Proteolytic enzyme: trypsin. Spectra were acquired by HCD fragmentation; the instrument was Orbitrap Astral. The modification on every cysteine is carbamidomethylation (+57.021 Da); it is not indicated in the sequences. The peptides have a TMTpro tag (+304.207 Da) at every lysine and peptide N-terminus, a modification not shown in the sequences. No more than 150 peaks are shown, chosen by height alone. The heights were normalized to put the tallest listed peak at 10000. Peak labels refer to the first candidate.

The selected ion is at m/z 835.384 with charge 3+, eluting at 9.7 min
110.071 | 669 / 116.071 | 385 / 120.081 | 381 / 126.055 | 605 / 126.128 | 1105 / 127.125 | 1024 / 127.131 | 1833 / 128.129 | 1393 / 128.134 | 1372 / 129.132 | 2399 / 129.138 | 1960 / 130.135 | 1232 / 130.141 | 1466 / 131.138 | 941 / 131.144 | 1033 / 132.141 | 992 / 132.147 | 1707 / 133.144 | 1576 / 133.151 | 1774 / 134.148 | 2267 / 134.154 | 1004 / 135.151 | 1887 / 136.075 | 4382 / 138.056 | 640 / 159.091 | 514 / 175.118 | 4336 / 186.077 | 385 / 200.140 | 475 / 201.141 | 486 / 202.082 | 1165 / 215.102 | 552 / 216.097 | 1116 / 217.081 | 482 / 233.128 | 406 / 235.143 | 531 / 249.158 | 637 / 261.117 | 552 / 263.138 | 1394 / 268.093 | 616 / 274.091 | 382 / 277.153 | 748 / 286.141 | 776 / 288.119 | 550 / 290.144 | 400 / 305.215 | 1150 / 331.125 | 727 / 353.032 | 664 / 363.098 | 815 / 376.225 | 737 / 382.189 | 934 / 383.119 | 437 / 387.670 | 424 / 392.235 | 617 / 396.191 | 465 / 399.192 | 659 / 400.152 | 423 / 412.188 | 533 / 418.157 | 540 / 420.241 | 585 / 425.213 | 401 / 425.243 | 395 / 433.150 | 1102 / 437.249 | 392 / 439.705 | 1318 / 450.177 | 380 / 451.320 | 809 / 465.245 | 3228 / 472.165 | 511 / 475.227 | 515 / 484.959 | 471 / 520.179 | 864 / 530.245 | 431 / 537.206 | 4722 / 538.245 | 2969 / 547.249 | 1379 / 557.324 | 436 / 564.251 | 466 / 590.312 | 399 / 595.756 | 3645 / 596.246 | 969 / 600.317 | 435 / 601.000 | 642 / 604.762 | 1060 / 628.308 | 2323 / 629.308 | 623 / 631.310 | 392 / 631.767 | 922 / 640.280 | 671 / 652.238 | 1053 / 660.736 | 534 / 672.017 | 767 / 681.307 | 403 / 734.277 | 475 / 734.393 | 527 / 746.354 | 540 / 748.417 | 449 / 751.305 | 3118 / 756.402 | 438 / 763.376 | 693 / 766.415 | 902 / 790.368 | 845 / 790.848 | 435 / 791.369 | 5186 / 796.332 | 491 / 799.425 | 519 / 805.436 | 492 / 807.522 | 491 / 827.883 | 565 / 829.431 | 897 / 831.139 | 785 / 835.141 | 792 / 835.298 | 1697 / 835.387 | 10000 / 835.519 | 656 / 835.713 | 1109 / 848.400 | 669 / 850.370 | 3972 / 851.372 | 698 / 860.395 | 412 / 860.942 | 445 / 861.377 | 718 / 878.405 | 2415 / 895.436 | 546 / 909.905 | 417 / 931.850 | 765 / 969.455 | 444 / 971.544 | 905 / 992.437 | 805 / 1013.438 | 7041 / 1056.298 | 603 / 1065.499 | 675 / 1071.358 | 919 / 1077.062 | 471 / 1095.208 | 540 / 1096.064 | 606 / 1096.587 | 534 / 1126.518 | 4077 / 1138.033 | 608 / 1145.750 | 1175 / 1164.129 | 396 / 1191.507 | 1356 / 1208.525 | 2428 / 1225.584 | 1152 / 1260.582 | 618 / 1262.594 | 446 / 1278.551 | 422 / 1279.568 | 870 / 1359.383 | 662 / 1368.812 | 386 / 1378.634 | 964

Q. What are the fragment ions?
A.
y1 +R 175.118
y2 +D 290.144
y3 +C 450.177
y4 +S 537.206
y5 +D 652.238
y6 +V 751.305
y7 +V 850.370
y8 +Y 1013.438
y9 +I 1126.518
y10 +V 1225.584
b1 +C 465.245
b2 +Y 628.308
b3 +Y 791.369
b4 +S 878.405
b5 +N 992.437
b7 +TD 1208.525
b8 +A 1279.568
b9 +V 1378.634
y3-NH3 433.150
y3-NH3++ 217.081
y4-NH3 520.179
y6-NH3 734.277
y15-H2O++ 848.400
b4-H2O 860.395
b7-NH3 1191.507
a1 437.249
a2 600.317
a3 763.376
parent+++ 835.387
SN internal 202.082
VD internal 215.102
NT internal 216.097
YV-CO internal 235.143
IY-CO internal 249.158
YV internal 263.138
IY internal 277.153
DAV internal 286.141
TDA internal 288.119
NTD internal 331.125
DSC internal 363.098
VIY internal 376.225
SNTD internal 418.157
Imm-Y 136.075
tag ion 305.215
tag reporter 126.128
tag reporter 127.125
tag reporter 127.131
tag reporter 128.129
tag reporter 128.134
tag reporter 129.132
tag reporter 129.138
tag reporter 130.135
tag reporter 130.141
tag reporter 131.138
tag reporter 131.144
tag reporter 132.141
tag reporter 132.147
tag reporter 133.144
tag reporter 133.151
tag reporter 134.148
tag reporter 134.154
tag reporter 135.151
b2 isotope 629.308
y7 isotope 851.372

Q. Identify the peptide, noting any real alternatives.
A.
1) CYYSNTDAVIYVVDSCDR (99%)

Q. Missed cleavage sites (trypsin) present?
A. No missed cleavages.